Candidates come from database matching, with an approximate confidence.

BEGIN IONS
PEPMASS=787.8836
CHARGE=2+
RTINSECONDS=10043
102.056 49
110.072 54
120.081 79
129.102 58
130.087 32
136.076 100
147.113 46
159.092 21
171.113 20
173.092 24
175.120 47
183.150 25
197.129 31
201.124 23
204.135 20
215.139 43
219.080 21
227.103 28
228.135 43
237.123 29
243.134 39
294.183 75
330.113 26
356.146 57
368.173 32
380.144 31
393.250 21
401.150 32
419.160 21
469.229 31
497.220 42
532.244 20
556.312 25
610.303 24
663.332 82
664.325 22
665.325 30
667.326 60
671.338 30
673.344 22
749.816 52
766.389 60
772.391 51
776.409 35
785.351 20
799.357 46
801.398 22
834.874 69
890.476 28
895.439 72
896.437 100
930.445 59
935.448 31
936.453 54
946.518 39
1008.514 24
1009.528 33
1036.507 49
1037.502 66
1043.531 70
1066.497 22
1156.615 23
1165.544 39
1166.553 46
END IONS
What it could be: {"DMTALLEQDVFHR": "confident"}
Molecular formula: C68H107N19O22S
Monoisotopic mass: 1573.7559 Da
Precursor mass error: -2.0 ppm
Source protein: RB transcriptional corepressor like 1 (RBL1, A0A8V0ZZS3)
Position in protein: 525-537
Order not fixed by the main ion series: D1-A4, D9-H12
Ions assigned: 102.056 imm E, 110.072 imm H, 120.081 imm F, 175.120 y1, 219.080 a2, 330.113 b3-H2O, 401.150 b4-H2O, 419.160 b4, 532.244 b5, 673.344 y5, 801.398 y6, 930.445 y7, 1043.531 y8, 1156.615 y9

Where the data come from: The sample: organism: Gallus gallus; fraction: high-pH fraction 7. Digest: trypsin. Instrument: Q Exactive (fragmentation by HCD).